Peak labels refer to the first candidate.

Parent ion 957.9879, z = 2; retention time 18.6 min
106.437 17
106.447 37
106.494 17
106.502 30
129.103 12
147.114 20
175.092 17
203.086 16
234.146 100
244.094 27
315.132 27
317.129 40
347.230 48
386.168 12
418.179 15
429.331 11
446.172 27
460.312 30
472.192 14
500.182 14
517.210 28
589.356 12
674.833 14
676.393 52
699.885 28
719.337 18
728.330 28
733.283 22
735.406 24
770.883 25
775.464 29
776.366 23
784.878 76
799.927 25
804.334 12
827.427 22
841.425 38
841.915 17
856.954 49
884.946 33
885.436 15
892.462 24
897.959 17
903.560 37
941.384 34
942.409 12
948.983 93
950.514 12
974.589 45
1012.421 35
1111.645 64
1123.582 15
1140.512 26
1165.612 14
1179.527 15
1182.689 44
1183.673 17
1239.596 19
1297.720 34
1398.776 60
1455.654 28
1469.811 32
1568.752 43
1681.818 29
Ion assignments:
- 129.103: y1-H2O
- 147.114: y1
- 175.092: a2
- 203.086: b2
- 234.146: y2
- 244.094: int. NE
- 315.132: int. ANE
- 317.129: b3
- 347.230: y3
- 386.168: int. ANEA
- 418.179: a4
- 446.172: b4
- 460.312: y4
- 500.182: b5-NH3
- 517.210: b5
- 589.356: y5
- 676.393: y6
- 699.885: y13^2
- 719.337: b14-H2O^2
- 728.330: b14^2
- 733.283: b7
- 735.406: y14^2
- 775.464: y7
- 776.366: b15-NH3^2
- 784.878: b15^2
- 799.927: y15^2
- 804.334: b8
- 841.425: b16^2
- 856.954: y16^2
- 884.946: b17^2
- 892.462: y17^2
- 903.560: y8
- 941.384: b9
- 948.983: p-H2O^2
- 974.589: y9
- 1012.421: b10
- 1111.645: y10
- 1140.512: b11
- 1182.689: y11
- 1239.596: b12
- 1297.720: y12
- 1398.776: y13
- 1455.654: b14
- 1469.811: y14
- 1568.752: b15
- 1681.818: b16
Peptide call: MANEATDAHAKVSELISK (prob. 0.99)
Formula: C80H135N23O29S | Monoisotopic mass: 1913.9517 Da | Mass error: +5.0 ppm | Backbone bonds with an ion: 17 of 17 | Organism: Acididesulfobacillus acetoxydans | Precursor neutral mass: 1913.961 Da

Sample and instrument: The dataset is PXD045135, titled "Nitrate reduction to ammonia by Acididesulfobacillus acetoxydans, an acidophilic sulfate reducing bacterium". Sample source (organism): Acididesulfobacillus acetoxydans. Sample conditions: strain: DSM 29876; material: cells; medium: anoxic basal medium with glycerol and yeast extract; time: mid-exponential phase; treatment: sulfate as electron acceptor (20 mM sulfate). Digestion: trypsin. Acquisition: HCD on Orbitrap Exploris 480.